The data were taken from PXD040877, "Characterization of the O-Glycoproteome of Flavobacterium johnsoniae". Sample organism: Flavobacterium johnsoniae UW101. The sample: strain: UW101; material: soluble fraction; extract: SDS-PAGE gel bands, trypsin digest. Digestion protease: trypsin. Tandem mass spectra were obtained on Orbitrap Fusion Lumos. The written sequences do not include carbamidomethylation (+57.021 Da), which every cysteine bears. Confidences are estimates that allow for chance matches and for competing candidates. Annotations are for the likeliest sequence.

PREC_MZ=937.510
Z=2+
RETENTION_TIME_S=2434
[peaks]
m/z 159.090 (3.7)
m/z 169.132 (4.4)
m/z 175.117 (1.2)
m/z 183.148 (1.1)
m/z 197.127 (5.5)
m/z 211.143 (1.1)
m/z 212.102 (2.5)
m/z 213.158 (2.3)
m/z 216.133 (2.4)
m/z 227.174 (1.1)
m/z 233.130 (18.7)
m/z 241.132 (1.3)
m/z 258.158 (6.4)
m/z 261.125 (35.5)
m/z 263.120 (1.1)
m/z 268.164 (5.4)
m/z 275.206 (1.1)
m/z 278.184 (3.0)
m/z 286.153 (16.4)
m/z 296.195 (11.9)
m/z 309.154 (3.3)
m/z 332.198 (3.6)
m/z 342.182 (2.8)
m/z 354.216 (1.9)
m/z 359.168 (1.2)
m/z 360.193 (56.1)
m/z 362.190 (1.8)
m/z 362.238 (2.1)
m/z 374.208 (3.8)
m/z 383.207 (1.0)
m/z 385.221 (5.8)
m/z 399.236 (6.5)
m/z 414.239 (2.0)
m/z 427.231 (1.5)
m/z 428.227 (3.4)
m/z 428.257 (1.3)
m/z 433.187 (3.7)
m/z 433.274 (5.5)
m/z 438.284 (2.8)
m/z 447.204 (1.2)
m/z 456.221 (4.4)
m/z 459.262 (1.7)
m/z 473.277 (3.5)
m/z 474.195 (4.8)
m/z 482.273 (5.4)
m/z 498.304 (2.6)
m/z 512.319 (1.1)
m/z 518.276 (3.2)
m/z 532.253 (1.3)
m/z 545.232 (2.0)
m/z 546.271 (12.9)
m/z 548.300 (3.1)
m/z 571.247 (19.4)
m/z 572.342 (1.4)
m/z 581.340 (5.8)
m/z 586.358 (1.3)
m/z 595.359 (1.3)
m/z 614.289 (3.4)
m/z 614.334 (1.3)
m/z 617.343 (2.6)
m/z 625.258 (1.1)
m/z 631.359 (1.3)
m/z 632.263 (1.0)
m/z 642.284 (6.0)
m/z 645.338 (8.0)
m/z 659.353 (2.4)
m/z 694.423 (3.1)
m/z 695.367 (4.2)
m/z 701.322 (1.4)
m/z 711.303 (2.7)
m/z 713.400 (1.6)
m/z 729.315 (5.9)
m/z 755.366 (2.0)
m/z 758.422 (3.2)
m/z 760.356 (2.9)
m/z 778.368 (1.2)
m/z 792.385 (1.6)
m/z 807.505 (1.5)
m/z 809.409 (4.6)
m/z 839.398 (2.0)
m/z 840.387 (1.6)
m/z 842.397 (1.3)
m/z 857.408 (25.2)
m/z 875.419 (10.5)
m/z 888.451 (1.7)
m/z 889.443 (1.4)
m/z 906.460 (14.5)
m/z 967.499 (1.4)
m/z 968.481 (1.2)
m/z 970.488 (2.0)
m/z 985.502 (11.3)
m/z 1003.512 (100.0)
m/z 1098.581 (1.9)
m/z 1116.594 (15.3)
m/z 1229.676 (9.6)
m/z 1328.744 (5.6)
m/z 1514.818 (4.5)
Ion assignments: y2 = 275.206, y3 = 362.238, y4 = 433.274, y5 = 548.300, y6 = 695.367, y7 = 809.409, y8 = 906.460, y9 = 1003.512, y10 = 1116.594, y11 = 1229.676, y12 = 1328.744, y13 = 1514.818, b2 = 261.125, b3 = 360.193, b4 = 546.271, b5 = 645.338, b6 = 758.422, y7-NH3 = 792.385, y8-H2O = 888.451, y8-NH3 = 889.443, y9-H2O = 985.502, y10-H2O = 1098.581, b2-CH4SO = 197.127, b3-CH4SO = 296.195, b3-H2O = 342.182, b4-CH4SO = 482.273, b5-CH4SO = 581.340, b6-CH4SO = 694.423, b7-CH4SO = 807.505, a2 = 233.130, a3 = 332.198, a4 = 518.276, a5 = 617.343, internal LP-CO = 183.148, internal LP = 211.143, internal PN = 212.102, internal LV = 213.158, internal SK = 216.133, internal IL = 227.174, internal VW-CO = 258.158, internal VW = 286.153, internal PPN = 309.154, internal PNF = 359.168, internal VWV = 385.221, internal LVW = 399.236, internal PPNF = 456.221, internal PNFD = 474.195, internal LVWV = 498.304, internal WVIL = 512.319, internal PNFDA = 545.232, internal PPNFD = 571.247, internal PNFDAS = 632.263, internal PPNFDA = 642.284, immonium W = 159.090
Leading candidate: M[Oxidation]LVWVILPPNFDASKK [99%]
Modified residues: oxidation on M1 | Molecular formula: C89H140N20O22S | Calculated mass: 1873.0172 Da | Bond coverage: 13 of 15 | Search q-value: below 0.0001 | From protein: Peptidase S9, prolyl oligopeptidase active site domain protein (Fjoh_0636, A5FM97) | Organism: Flavobacterium johnsoniae